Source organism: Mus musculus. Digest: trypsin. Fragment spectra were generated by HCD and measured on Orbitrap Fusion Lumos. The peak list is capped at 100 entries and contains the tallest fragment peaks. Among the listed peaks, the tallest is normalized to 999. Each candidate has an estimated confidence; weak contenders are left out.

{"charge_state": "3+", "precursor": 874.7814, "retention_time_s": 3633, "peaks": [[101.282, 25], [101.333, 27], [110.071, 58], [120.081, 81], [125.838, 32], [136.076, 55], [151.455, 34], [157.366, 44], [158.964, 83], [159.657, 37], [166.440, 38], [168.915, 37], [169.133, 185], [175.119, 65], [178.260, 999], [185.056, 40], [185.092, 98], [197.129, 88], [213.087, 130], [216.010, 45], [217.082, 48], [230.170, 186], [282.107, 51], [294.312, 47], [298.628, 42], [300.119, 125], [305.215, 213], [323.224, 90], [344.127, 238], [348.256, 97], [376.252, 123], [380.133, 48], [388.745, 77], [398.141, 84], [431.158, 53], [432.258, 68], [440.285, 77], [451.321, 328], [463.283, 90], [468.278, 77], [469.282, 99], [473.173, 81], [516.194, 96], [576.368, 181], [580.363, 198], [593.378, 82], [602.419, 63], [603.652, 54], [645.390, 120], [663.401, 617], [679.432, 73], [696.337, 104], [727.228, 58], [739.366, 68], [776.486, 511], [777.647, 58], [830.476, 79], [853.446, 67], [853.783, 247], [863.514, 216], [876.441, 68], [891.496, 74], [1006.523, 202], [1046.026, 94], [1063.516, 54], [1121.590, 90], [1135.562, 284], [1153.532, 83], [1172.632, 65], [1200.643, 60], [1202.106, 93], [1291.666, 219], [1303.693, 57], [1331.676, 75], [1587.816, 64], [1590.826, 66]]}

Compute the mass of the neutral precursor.
Evaluating 3 × (m/z − 1.00728) gives 2621.322 Da.

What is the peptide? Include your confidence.
(tmtpro)-ASLSPMDEPVPDSESPVEK(tmtpro) (90%)

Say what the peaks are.
- internal PDS-H2O, 282.107
- internal PDS, 300.119
- cleaved tag, 305.215
- internal PMD, 344.127
- a1, 348.256
- b1, 376.252
- y4^2+, 388.745
- internal SPMD, 431.158
- y5^2+, 432.258
- y1, 451.321
- b2, 463.283
- internal PMDE, 473.173
- internal PDSES, 516.194
- b3, 576.368
- y2, 580.363
- b4-H2O, 645.390
- b4, 663.401
- y3, 679.432
- y4, 776.486
- y5, 863.514
- b6, 891.496
- b7, 1006.523
- b8, 1135.562
- y9, 1291.666
- a10, 1303.693
- b10, 1331.676